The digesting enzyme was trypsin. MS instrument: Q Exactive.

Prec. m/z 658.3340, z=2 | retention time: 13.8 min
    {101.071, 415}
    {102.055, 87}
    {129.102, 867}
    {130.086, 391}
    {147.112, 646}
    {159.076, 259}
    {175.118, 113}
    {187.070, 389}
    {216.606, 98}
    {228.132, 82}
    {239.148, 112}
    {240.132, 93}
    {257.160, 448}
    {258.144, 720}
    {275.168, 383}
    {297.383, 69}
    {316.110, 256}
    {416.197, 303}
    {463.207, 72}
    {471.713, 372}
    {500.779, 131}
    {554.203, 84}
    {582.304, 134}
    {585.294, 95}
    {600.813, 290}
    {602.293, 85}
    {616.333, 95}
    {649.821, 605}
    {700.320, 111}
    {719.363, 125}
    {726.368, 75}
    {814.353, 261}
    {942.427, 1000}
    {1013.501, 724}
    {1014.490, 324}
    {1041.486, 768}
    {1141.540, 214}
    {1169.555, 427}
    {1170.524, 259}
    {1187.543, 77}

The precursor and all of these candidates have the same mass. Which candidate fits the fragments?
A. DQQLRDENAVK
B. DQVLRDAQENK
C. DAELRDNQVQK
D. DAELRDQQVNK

Candidate C. Count of matched b and y ions: 3 for A, 3 for B, 13 for C and 9 for D.

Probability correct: 99%
What each peak is:
- imm. Q, 101.07
- imm. E, 102.06
- y1-H2O, 129.10
- y1-NH3, 130.09
- y1, 147.11
- a2, 159.08
- b2, 187.07
- internal QV, 228.13
- y2-H2O, 257.16
- y2-NH3, 258.14
- y2, 275.17
- b3, 316.11
- b8-NH3^2, 463.21
- b8^2, 471.71
- y8^2, 500.78
- b5, 585.29
- y10^2, 600.81
- y5, 616.33
- precursor-NH3^2, 649.82
- b6, 700.32
- b7, 814.35
- b8, 942.43
- b9, 1041.49
- b10, 1169.56